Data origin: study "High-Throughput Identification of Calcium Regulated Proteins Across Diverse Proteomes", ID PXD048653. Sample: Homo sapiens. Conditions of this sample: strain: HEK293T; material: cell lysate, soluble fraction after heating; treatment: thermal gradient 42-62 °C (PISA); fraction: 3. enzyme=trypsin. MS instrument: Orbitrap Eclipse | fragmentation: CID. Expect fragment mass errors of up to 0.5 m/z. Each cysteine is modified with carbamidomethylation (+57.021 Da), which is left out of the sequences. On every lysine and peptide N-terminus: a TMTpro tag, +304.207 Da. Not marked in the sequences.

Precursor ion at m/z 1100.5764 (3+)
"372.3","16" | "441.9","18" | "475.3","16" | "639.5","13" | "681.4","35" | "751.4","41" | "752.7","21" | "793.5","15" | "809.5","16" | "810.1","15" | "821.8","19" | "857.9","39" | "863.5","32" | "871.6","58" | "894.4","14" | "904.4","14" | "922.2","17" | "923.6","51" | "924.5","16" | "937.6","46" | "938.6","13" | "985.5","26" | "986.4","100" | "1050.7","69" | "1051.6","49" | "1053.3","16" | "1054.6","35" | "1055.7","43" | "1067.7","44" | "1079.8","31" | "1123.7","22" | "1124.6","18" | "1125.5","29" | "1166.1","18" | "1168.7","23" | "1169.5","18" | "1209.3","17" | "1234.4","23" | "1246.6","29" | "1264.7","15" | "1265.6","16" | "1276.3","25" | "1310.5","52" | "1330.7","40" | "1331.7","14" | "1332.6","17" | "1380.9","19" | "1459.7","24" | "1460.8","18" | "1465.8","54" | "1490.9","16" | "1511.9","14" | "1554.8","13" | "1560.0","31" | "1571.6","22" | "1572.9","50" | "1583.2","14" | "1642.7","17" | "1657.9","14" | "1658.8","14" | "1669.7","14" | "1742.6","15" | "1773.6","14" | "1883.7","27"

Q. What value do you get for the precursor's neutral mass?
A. 3298.707 Da; that is (m/z − 1.00728) times 3.

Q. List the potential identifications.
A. AVYLGELPHDQDVVEYIMNQPNVVPR
Match confidence: 0.99

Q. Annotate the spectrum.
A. 1050.7 b7; 871.6 b13²⁺; 1310.5 b20²⁺; 923.6 y8; 1051.6 b7 M+1; 937.6 b6; 751.4 b4; 1330.7 y11; 1054.6 y9; 681.4 y6; 1125.5 y19²⁺; 985.5 b15²⁺; 1459.7 y12; 1123.7 b17²⁺; 821.8 b12²⁺; 1460.8 y12 M+1; 1642.7 b12; 475.3 b2; 809.5 y7; 924.5 y8 M+1; 1657.9 y14; 1658.8 y14 M+1; 1554.8 b25-NH3²⁺ or b25-H2O²⁺; 938.6 b6 M+1

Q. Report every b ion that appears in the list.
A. b2, b4, b6, b7, b12, b13, b15, b17 and b20.

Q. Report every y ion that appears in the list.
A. y6, y7, y8, y9, y11, y12, y14 and y19.

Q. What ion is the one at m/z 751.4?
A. m/z 751.4 is due to b4, that is, the first 4 residues (AVYL), charge 1+.